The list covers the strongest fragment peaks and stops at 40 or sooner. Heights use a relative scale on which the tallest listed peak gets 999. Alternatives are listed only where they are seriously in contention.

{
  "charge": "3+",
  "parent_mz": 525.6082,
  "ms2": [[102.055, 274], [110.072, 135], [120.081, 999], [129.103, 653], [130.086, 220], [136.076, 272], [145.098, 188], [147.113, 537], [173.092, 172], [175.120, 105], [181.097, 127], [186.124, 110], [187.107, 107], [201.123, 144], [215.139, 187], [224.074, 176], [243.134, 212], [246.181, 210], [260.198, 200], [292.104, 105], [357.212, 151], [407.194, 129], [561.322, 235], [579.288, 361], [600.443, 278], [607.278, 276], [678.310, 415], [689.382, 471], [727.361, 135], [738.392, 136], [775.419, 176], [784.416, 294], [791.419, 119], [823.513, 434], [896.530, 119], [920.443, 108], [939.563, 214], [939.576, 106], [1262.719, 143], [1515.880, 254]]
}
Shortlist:
1. ATGKPLSELAAEMQ(deam)K | confident, 98%
Chemical formula: C67H115N17O24S | Monoisotopic mass: 1573.8022 Da | Intensity explained: 34% | Bond coverage: 7 of 14 | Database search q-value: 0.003 | Protein: Phosphoglucosamine mutase (glmM, O34824) | Location: 354-368 | Residues whose order the peaks leave open: A1-T2, G3-S7, A11-E12, M13-Q14
Annotation:
| m/z | ion |
|---|---|
| 147.113 | y1 |
| 407.194 | y3 |
| 607.278 | y5 |
| 678.310 | y6 |
| 920.443 | y8 |
| 173.092 | b2 |
| 784.416 | b8 |
| 129.103 | y1-H2O |
| 130.086 | y1-NH3 |
| 145.098 | a2 |
| 102.055 | Imm-E |

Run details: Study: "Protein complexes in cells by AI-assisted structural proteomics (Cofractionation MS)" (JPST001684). The biological source of the sample is Bacillus subtilis subsp. subtilis str. 168. Conditions of this sample: strain: 168. Enzymatic digestion was performed using trypsin. Spectra from Q Exactive.